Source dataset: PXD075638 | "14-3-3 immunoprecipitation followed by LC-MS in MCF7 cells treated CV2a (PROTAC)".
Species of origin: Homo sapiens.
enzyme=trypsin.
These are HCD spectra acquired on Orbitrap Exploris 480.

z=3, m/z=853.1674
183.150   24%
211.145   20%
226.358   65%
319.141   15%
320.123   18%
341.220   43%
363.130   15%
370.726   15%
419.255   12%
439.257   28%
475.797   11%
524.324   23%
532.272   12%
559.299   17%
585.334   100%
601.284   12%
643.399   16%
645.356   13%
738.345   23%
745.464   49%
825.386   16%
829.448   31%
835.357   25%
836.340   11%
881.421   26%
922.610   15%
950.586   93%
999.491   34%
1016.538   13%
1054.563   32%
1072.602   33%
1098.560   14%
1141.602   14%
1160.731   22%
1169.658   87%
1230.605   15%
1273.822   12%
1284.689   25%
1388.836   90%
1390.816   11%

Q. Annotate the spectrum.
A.
ion	m/z
y3	341.220
y7	745.464
y10	1072.602
y11	1169.658
y11(2+)	585.334
y12	1284.689
b5	643.399
b6(2+)	370.726
b7(2+)	419.255
b8	950.586
b8(2+)	475.797
b9(2+)	524.324
b10	1160.731
b12	1388.836
int(PL-CO)	183.150
int(PL)	211.145
int(PIID)	439.257

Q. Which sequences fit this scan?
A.
* IYRPLPPLPIIDPPTEPPPLPPK (confidence 0.99)

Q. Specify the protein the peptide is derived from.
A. Rho guanine nucleotide exchange factor 5 (ARHGEF5, Q12774), residues 835 to 857.

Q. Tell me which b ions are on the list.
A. b5, b6, b7, b8, b9, b10 and b12.

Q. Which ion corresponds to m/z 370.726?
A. The m/z 370.726 peak is b6(2+), meaning the first 6 residues (IYRPLP), charge 2+.

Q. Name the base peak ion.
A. The annotation at m/z 585.334 is y11(2+), which stands for the last 11 residues (PPTEPPPLPPK), charge 2+.